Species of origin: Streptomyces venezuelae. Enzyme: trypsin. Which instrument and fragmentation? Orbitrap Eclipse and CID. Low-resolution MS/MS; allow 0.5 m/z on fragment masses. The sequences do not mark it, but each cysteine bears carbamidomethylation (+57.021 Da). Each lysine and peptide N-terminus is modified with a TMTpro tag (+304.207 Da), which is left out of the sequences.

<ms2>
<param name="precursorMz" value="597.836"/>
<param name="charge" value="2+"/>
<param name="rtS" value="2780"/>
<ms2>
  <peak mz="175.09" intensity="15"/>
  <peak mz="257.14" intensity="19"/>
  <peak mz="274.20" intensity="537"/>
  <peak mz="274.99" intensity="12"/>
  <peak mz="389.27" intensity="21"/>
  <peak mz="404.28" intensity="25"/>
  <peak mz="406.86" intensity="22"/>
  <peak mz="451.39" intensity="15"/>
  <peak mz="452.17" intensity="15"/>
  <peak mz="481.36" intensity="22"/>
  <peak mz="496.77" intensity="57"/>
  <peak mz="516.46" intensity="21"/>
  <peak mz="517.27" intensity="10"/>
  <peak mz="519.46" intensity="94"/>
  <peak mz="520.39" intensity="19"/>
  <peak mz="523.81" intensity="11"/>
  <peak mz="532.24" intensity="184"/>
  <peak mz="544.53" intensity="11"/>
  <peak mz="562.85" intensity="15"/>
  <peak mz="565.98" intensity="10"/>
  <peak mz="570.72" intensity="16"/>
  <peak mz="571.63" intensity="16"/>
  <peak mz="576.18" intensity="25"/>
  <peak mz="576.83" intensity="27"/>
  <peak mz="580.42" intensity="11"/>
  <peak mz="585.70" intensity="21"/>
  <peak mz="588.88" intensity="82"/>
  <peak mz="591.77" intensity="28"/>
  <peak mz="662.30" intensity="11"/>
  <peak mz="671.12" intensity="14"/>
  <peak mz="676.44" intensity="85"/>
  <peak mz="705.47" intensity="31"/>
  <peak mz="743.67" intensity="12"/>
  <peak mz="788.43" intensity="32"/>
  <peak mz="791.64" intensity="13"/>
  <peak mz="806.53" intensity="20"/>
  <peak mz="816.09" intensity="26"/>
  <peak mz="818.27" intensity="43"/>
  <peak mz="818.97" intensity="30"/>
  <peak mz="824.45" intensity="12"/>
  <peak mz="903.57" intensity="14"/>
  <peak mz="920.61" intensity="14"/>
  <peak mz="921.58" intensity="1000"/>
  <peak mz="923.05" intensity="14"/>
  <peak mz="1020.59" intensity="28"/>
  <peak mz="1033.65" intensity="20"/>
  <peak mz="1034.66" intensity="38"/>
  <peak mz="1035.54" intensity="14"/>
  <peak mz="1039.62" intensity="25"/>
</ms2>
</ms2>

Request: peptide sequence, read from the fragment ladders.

Converting the precursor at m/z 597.836 (2+) to neutral mass gives 1193.657 Da.

Starting from water plus a proton (19.018), the y series reads from the C-terminus:
y2 274.20: +255.18 = a mass that would fit R + V
y3 389.27: +115.07 = D
y ion 676.44: +287.17 = a mass that would fit M + R, or T + W
Intact peptide (MH+) less the final y ion: 518.22 = a mass that would fit D + V, or L/I + T, after taking off the terminal +304.21

b series, read from the N-terminus, beginning at a proton (1.007):
b1 404.28: +403.27 = V with the terminal +304.21
b2 519.46: +115.18 = D
b ion 705.47: +186.01 = a mass that would fit W, or A + D, or E + G, or S + V
b ion 806.53: +101.06 = T
b ion 921.58: +115.05 = D
b ion 1020.59: +99.01 = V
How far from the last b ion to MH+ minus water? 156.06 = R

From these steps alone: VD[gap 186.01]TDVR.

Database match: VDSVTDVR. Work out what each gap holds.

The gap of 186.01 is SV, calculated 186.100.
Peptide mass: 1193.658 Da (calculated).

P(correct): 99%
Ion assignments:
- y2+, 274.20
- y3+, 389.27
- y6+, 676.44
- b1+, 404.28
- b2+, 519.46
- b4+, 705.47
- b5+, 806.53
- b6+, 921.58
- b7+, 1020.59
- b5-H2O+, 788.43
- parent-H2O++, 588.88
- b2+ 13C, 520.39